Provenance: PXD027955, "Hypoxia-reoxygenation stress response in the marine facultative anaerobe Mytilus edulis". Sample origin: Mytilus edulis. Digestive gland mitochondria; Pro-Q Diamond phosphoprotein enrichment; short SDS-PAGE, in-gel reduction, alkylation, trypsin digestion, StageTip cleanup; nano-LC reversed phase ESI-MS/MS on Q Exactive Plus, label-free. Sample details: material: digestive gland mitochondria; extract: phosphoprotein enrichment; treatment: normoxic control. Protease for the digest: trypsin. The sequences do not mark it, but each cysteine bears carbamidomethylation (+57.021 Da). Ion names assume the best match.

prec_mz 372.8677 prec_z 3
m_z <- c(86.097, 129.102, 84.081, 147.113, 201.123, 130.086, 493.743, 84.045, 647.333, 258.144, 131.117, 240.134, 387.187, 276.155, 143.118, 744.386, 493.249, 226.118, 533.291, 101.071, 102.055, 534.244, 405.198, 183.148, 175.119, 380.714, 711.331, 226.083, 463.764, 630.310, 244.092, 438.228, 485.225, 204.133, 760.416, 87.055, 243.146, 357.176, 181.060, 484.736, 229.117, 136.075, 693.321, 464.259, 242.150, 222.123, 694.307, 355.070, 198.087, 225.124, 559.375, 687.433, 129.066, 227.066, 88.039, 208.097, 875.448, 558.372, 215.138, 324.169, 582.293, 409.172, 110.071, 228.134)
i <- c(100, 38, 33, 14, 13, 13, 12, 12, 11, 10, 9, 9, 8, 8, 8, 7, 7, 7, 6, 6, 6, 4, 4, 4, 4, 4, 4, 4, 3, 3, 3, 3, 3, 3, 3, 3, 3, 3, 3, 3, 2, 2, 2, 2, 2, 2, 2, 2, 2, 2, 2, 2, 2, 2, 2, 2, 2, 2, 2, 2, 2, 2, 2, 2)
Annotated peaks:
| m/z | ion |
|---|---|
| 147.11 | y1 |
| 276.16 | y2 |
| 405.20 | y3 |
| 533.29 | y4 |
| 647.33 | y5 |
| 324.17 | y5(2+) |
| 760.42 | y6 |
| 380.71 | y6(2+) |
| 875.45 | y7 |
| 438.23 | y7(2+) |
| 242.15 | b2 |
| 357.18 | b3 |
| 129.10 | y1-H2O |
| 130.09 | y1-NH3 |
| 258.14 | y2-H2O |
| 387.19 | y3-H2O |
| 630.31 | y5-NH3 |
| 493.25 | y8-H2O(2+) |
| 493.74 | y8-NH3(2+) |
| 225.12 | b2-NH3 |
| 201.12 | internal DL-CO |
| 228.13 | internal LN |
| 229.12 | internal DL |
| 243.15 | internal NK |
| 244.09 | internal QD |
| 84.05 | immonium E-H2O |
| 84.08 | immonium K-NH3 |
| 86.10 | immonium L/I |
| 87.06 | immonium N |
| 88.04 | immonium D |
| 101.07 | immonium Q |
| 102.06 | immonium E |
Peptide: LQDLNKEEK
Est. probability: 99%
Could also be: -
Elemental formula: C47H81N13O18
Backbone bonds with an ion: 7 of 8
Order taken from the database: L1-Q2